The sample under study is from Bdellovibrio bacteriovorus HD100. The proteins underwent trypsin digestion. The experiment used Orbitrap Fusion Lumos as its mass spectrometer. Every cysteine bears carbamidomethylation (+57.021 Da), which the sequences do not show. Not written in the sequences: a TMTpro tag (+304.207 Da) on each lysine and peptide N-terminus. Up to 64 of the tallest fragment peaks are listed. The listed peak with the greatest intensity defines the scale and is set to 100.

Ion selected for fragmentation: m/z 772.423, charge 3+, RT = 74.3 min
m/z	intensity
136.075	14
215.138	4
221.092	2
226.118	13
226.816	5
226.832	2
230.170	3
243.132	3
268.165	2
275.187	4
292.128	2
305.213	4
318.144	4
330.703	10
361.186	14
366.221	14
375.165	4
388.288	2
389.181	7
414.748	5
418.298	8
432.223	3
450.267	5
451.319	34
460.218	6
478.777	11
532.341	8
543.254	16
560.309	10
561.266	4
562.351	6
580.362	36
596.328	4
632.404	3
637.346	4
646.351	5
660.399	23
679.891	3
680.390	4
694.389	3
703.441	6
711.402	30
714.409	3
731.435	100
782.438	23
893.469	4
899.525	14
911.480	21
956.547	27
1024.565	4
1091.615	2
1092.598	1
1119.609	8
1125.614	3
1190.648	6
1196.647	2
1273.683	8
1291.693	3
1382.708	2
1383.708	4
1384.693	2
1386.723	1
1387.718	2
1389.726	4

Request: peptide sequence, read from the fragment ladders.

Converting the precursor at m/z 772.423 (3+) to neutral mass gives 2314.247 Da.

y ladder (C-terminus first), start = water + proton (19.018):
y1 451.319: +432.301 = K(+304.21)
y2 580.362: +129.043 = E
y3 711.402: +131.040 = M
y4 782.438: +71.036 = A
y5 911.480: +129.042 = E
y6 1024.565: +113.085 = L/I
y7 1125.614: +101.049 = T
y8 1196.647: +71.033 = A
Step from the final y ion to the whole peptide (MH+): 1118.61 = a stretch that the mass alone does not identify

b ladder, read from the N-terminal end, beginning with a proton (1.007):
b1 418.298: +417.291 = L/I with the terminal +304.21
b2 532.341: +114.043 = N
b3 660.399: +128.058 = Q
b4 731.435: +71.036 = A
b6 899.525: +168.090 = perhaps A + P (order unknown)
b7 956.547: +57.022 = G
b8 1119.609: +163.062 = Y
b9 1190.648: +71.039 = A
b10 1291.693: +101.045 = T

Reading, N- to C-terminus: LNQA<168.090>GYATLEAMEK (unresolved stretches are given as masses). L is written for L/I.

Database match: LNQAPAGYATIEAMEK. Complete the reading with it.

The gap of 168.090 is PA, calculated 168.090.
Its calculated mass is 2314.249 Da, and the precursor gives 2314.247.

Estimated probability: 0.99
Fragment ions: Imm-Y at 136.075, int(TI) at 215.138, int(GY) at 221.092, int(PAG) at 226.118, int(IE) at 243.132, int(AGY) at 292.128, cleaved tag at 305.213, int(PAGY) at 389.181, b1 at 418.298, y1 at 451.319, int(PAGYA) at 460.218, b2 at 532.341, int(PAGYAT) at 561.266, y2-H2O at 562.351, y2 at 580.362, a3 at 632.404, b3 at 660.399, a4 at 703.441, y3 at 711.402, b4-NH3 at 714.409, b4 at 731.435, y4 at 782.438, y5-H2O at 893.469, b6 at 899.525, y5 at 911.480, b7 at 956.547, y6 at 1024.565, a8 at 1091.615, b8 at 1119.609, y7 at 1125.614, b9 at 1190.648, y8 at 1196.647, b10-H2O at 1273.683, b10 at 1291.693